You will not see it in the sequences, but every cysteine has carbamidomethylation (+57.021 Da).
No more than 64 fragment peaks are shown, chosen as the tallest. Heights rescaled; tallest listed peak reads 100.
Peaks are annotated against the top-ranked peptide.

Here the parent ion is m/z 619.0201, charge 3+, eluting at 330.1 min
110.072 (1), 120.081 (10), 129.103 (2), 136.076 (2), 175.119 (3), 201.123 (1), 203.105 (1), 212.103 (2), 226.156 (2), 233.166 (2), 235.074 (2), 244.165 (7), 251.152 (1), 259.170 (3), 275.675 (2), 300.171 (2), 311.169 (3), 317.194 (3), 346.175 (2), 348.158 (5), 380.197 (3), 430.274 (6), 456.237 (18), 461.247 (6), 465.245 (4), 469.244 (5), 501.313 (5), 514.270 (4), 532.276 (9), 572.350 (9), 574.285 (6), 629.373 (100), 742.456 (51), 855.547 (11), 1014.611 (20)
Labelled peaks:
- y1, 175.12
- y3, 317.19
- y4, 430.27
- y5, 501.31
- y6, 572.35
- y7, 629.37
- y8, 742.46
- y9, 855.55
- b2, 235.07
- b3, 348.16
- b4, 461.25
- b5, 532.28
- y3-NH3, 300.17
- b5-H2O, 514.27
- int SL, 201.12
- int PN, 212.10
- int PNV, 311.17
- int PNVSA, 469.24
Peptide matches: {"M(ox)SLIAPNVSAILGAALAAR": 0.99}
Chemical formula: C81H143N23O24S
Calculated monoisotopic mass: 1854.0397 Da
Precursor error: -0.7 ppm
Intensity explained: 73%
Cleavages seen: 12 of 18
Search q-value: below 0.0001
Source protein: SnoRNA binding domain-containing protein (BN1205_103810, B9QJN0)
Protein positions: 254-272
Organism: Toxoplasma gondii
Neutral mass: 1854.038 Da

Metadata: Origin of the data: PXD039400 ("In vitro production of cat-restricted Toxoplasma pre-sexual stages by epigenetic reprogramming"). Species listed for the study: Homo sapiens and Toxoplasma gondii RH. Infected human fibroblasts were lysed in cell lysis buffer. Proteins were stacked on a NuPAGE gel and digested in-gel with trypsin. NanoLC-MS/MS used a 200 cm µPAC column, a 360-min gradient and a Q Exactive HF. Recorded for this sample: strain: RH AP2XII-1 mAID / AP2XI-2 mAID; material: infected human foreskin fibroblast cells; genotype: AP2XII-1 and AP2XI-2 conditional double knockdown (auxin-inducible degron); treatment: indole-3-acetic acid (AP2 depletion); time: 48 h; medium: DMEM with 10% fetal bovine serum. Enzyme used for proteolysis: trypsin. These spectra were measured on Q Exactive HF.